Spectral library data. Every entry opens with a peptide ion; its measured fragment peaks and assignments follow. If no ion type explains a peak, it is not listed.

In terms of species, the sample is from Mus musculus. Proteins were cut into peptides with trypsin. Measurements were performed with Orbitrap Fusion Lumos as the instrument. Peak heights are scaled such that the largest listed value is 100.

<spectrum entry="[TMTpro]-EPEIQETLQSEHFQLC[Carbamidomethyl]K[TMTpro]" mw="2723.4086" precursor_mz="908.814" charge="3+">
<MZ>101.071 110.072 305.216 406.265 434.257 451.324 611.355 660.361 724.437 773.446 852.502 901.510 999.564 1030.539 1113.567 1131.599 1136.620</MZ>
<rel>23.2 98.2 49.1 27.0 100.0 40.0 58.5 92.0 41.7 67.5 26.6 26.7 41.8 31.2 22.2 21.5 21.9</rel>
<ion>"immonium Q" "immonium H" "cleaved tag" "a1" "b1" "y1" "y2" "b3" "y3" "b4" "y4" "b5" "y5" "b6" "b7-H2O" "b7" "y6"</ion>
</spectrum>
Certainty: very high, 99%

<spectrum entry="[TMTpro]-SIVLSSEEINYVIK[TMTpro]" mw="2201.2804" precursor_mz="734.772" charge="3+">
<MZ>102.055 136.076 217.082 305.215 392.247 451.322 505.334 564.405 604.401 663.476 717.487 804.520 826.540 873.538 1020.590 1149.635</MZ>
<rel>12.6 50.9 14.0 17.7 20.6 90.4 40.9 78.2 100.0 36.3 56.7 43.4 16.2 26.3 23.4 44.8</rel>
<ion>"immonium E" "immonium Y" "int(SE)" "cleaved tag" "b1" "y1" "b2" "y2" "b3" "y3" "b4" "b5" "y4" "b6-H2O" "b7" "b8"</ion>
</spectrum>
Certainty: very high, 99%